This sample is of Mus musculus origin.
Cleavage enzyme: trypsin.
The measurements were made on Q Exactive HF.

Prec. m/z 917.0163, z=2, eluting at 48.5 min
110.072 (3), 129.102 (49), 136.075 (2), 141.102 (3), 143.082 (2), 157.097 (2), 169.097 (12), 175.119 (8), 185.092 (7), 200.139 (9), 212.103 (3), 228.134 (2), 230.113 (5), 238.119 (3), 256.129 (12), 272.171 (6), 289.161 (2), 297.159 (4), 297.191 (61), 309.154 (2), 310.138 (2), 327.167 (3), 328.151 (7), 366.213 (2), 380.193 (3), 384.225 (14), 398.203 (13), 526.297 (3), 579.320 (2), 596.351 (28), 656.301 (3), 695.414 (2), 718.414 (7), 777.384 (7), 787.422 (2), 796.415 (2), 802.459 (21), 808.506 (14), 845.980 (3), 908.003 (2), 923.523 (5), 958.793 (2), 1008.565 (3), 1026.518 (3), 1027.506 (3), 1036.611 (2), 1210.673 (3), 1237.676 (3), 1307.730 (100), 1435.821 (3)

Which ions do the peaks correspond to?
y1 +R 175.119
y2 +P 272.171
y5 +PNL 596.351
y6 +V 695.414
y7 +L 808.506
y8 +D 923.523
y9 +L 1036.611
y11 +SS 1210.673
y12 +P 1307.730
y13 +K 1435.821
y13^2+ 718.414
y15^2+ +PA 802.459
y16^2+ +S 845.980
b2 +AA 143.082
b3 +S 230.113
b4 +P 327.167
b5 +A 398.203
b6 +K 526.297
b13 1237.676
y5-NH3 579.320
b3-H2O 212.103
b4-H2O 309.154
b5-H2O 380.193
p-H2O^2+ 908.003
internal-PA-CO 141.102
internal-SP-CO 157.097
internal-PA 169.097
internal-SP 185.092
internal-AK 200.139
internal-NL 228.134
internal-ASP-H2O 238.119
internal-ASP 256.129
internal-PAK 297.191
internal-SPAK 384.225

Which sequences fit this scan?
AASPAKPSSLDLVPNLPR
Est. probability: 0.99
Could also be: nothing close

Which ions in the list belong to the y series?
y1, y2, y5, y6, y7, y8, y9, y11, y12, y13, y15 and y16.

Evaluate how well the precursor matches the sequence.
Theoretical m/z 917.0151; mass error +1.3 ppm.

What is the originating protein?
Synaptopodin (Synpo, Q8CC35), residues 831 to 848.

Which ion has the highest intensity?
m/z 1307.730, ion y12, the last 12 residues (PSSLDLVPNLPR), charge 1+.